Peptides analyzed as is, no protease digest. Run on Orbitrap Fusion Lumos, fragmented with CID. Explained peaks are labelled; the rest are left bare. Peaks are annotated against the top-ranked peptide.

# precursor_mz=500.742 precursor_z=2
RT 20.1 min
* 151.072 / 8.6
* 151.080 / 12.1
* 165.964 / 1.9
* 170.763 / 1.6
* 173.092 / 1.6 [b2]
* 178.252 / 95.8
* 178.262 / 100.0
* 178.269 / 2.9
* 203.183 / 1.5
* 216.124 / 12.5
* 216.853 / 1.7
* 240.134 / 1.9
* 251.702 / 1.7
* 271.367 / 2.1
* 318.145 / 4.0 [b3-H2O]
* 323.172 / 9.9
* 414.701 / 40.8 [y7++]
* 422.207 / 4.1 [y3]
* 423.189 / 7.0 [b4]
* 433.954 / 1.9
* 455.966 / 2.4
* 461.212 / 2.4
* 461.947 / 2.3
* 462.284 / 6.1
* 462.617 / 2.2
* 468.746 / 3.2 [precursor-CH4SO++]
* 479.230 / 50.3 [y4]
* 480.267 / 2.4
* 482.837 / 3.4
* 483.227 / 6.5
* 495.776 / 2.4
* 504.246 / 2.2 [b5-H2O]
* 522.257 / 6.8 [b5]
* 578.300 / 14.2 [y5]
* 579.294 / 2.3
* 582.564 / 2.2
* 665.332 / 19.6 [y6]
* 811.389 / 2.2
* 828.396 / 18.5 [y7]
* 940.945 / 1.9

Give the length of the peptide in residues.
It contains 9 residues.

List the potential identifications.
* ATYSVGM[Oxidation]QK (confidence 0.99)